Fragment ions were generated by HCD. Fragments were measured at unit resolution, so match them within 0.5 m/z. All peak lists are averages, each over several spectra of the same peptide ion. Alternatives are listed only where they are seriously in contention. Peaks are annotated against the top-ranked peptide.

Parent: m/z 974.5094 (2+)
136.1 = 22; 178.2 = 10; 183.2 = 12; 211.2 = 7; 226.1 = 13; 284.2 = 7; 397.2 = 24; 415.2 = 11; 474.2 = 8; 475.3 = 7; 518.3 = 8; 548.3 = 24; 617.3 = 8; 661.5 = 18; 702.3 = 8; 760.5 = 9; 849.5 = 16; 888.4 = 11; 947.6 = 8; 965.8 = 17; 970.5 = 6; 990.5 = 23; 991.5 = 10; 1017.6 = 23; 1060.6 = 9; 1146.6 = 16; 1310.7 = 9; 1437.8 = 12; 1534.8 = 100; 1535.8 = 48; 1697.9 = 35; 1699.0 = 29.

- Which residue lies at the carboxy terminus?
  R, arginine.

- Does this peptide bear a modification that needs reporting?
  No modification to report.

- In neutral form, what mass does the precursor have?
  Subtract 1.00728 from the m/z and multiply the result by 2: 1947.004 Da.

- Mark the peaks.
  y4 548.3, y5 +L 661.5, y6 +V 760.5, y7²⁺ +W 474.2, y8 +A 1017.6, y9 +E 1146.6, y11 +QY 1437.8, y12 +P 1534.8, y13 +Y 1697.9, y13²⁺ 849.5, b3-NH3 397.2, precursor-H2O²⁺ 965.8, imm. Y 136.1, y12+i 1535.8, y13+i 1699.0

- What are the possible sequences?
  * HLYPQYEAWVLPYIR 99%

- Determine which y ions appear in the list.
  y4, y5, y6, y7, y8, y9, y11, y12 and y13.